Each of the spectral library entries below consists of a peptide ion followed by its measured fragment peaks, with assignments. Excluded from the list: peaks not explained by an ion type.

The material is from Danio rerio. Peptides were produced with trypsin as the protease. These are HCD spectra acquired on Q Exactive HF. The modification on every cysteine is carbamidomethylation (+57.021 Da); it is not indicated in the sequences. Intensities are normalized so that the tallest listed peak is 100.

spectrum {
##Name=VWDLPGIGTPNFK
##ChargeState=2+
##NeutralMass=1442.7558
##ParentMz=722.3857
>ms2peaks
(120.081) 30 = F immonium
(129.103) 16 = y1-H2O
(130.086) 5 = y1-NH3
(147.113) 11 = y1
(159.092) 15 = W immonium
(183.150) 6 = int LP-CO
(211.144) 5 = int LP
(212.104) 10 = int PN
(258.161) 21 = a2
(286.156) 29 = b2
(294.182) 7 = y2
(302.113) 22 = int WD
(359.170) 6 = int PNF
(401.182) 89 = b3
(415.198) 4 = int WDL
(465.759) 8 = y9++
(505.279) 38 = y4
(514.268) 5 = b4
(663.350) 17 = y6
(776.429) 4 = y7
(833.454) 10 = y8
(912.495) 8 = y9-H2O
(913.487) 10 = y9-NH3
(930.506) 100 = y9
(1043.591) 8 = y10
(1158.617) 17 = y11
}
Estimated confidence: 0.99

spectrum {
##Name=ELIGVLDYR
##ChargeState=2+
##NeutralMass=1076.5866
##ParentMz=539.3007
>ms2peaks
(112.087) 3 = R-NH3 immonium
(136.076) 6 = Y immonium
(143.118) 3 = int IG-CO
(171.113) 4 = int IG
(175.119) 13 = y1
(201.124) 21 = int LD-CO
(215.139) 59 = a2
(225.124) 11 = b2-H2O
(229.119) 4 = int LD
(243.134) 33 = b2
(270.182) 3 = int IGV
(321.157) 4 = y2-NH3
(338.180) 66 = y2
(395.229) 12 = b4-H2O
(453.210) 11 = y3
(566.295) 33 = y4
(665.363) 15 = y5
(722.384) 100 = y6
(835.469) 45 = y7
}
Estimated confidence: 0.99

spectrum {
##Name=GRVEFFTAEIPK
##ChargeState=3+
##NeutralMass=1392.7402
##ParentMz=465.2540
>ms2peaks
(120.081) 100 = F immonium
(129.103) 28 = y1-H2O
(130.087) 8 = y1-NH3
(147.113) 13 = y1
(155.082) 13 = int TA-H2O
(173.092) 9 = int TA
(226.155) 11 = y2-H2O
(244.167) 32 = y2
(302.136) 12 = int TAE
(442.242) 28 = b4
(557.333) 13 = y5
(589.314) 20 = b5
(658.377) 11 = y6
}
Estimated confidence: 0.99

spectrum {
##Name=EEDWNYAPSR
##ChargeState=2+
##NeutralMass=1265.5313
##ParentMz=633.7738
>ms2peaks
(136.077) 18 = Y immonium
(159.092) 75 = W immonium
(175.120) 40 = y1
(231.098) 33 = a2
(241.082) 32 = b2-H2O
(342.180) 15 = y3-NH3
(356.109) 26 = b3-H2O
(359.204) 95 = y3
(374.120) 15 = b3
(430.242) 95 = y4
(542.189) 12 = b4-H2O
(593.304) 65 = y5
(690.320) 21 = y6-NH3
(707.349) 100 = y6
(819.299) 15 = b6-H2O
(893.429) 31 = y7
(1008.455) 40 = y8
}
Estimated confidence: 0.99